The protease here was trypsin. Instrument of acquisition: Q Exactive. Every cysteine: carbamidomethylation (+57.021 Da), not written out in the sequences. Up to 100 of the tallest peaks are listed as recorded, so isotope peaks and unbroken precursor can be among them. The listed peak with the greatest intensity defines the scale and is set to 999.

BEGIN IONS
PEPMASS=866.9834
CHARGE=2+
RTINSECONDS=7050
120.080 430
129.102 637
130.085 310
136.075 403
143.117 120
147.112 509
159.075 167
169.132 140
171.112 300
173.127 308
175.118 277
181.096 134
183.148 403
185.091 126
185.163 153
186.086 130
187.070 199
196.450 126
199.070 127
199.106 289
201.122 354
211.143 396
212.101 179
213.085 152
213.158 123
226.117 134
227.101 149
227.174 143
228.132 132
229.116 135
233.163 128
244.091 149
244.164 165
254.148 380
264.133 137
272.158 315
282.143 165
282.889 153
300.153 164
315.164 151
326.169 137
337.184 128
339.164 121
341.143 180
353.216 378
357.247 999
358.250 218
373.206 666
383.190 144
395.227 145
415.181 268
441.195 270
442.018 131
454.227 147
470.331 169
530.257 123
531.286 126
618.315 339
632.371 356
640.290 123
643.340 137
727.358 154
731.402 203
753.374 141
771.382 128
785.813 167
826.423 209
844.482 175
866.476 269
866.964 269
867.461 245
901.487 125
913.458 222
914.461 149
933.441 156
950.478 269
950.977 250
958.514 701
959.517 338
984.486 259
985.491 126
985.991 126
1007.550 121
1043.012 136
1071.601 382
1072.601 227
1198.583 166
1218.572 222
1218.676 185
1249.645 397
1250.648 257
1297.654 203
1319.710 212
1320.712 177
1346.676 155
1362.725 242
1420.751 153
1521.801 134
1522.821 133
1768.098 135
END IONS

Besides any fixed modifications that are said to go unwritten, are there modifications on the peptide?
None.

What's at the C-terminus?
K, that is, lysine.

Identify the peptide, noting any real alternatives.
* GLTVLGGQYLLSAQQGK (99%)

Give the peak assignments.
y1 +K (147.112); y5 (531.286); y6 +S (618.315); y7 +L (731.402); y8 +L (844.482); y9 +Y (1007.550); y12 +GGQ (1249.645); y13 +L (1362.725); b2 +GL (171.112); b3 +T (272.158); y1-H2O (129.102); y1-NH3 (130.085); y3-NH3 (315.164); b3-H2O (254.148); b4-H2O (353.216); a2 (143.117); a3 (244.164); int(LGG) (228.132); imm Y (136.075); y12 M+1 (1250.648)

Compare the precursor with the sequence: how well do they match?
Using the theoretical m/z of 866.9832, one obtains an error of +0.2 ppm.

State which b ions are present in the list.
b2 and b3.

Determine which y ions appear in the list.
y1, y5, y6, y7, y8, y9, y12 and y13.

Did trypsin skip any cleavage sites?
None.